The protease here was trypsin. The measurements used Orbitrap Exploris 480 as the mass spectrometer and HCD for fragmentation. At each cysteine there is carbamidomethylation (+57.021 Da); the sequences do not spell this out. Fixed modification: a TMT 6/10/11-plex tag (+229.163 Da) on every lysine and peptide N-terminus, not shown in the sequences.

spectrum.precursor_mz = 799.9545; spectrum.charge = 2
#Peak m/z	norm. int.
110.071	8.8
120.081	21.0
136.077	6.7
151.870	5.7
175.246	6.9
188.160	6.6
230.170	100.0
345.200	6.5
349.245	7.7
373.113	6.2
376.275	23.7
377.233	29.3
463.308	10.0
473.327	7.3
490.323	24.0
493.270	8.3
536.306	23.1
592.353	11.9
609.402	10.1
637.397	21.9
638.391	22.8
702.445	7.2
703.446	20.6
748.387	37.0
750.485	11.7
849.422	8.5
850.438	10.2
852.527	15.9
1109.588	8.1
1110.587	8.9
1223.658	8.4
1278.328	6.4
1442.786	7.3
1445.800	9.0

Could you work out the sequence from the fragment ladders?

In neutral form, the 2+ precursor at m/z 799.9545 has a mass of 1597.894 Da.

y ladder (C-terminus first), start = water + proton (19.018):
y1 376.275: +357.257 = K(+229.16)
y2 536.306: +160.031 = C(+57.02)
y4 748.387: +212.081 = possibly D + P
y5 849.422: +101.035 = T
y7 1109.588: +260.166 = possibly F + L/I
What remains between the final y ion and the whole peptide (MH+)? 489.31 = possibly F + L/I, after taking off the terminal +229.16

b ladder from the N-terminus, baseline proton = 1.007:
b1 377.233: +376.226 = F with the terminal +229.16
b2 490.323: +113.090 = L/I
b3 637.397: +147.074 = F
b4 750.485: +113.088 = L/I

Partial sequence: FLFLT[212.081]CK. Mass does not tell L from I, so L stands for either.

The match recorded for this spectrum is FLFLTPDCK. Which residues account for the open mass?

- PD: calculated 212.080, observed 212.081
Its calculated mass is 1597.894 Da, and the precursor gives 1597.894.

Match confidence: firm, 99%
Ions assigned: 120.08: Imm-F, 230.17: tag ion, 349.25: a1, 376.28: y1, 377.23: b1, 490.32: b2, 536.31: y2, 609.40: a3, 637.40: b3, 748.39: y4, 750.49: b4, 849.42: y5, 1109.59: y7, 1110.59: y7 isotope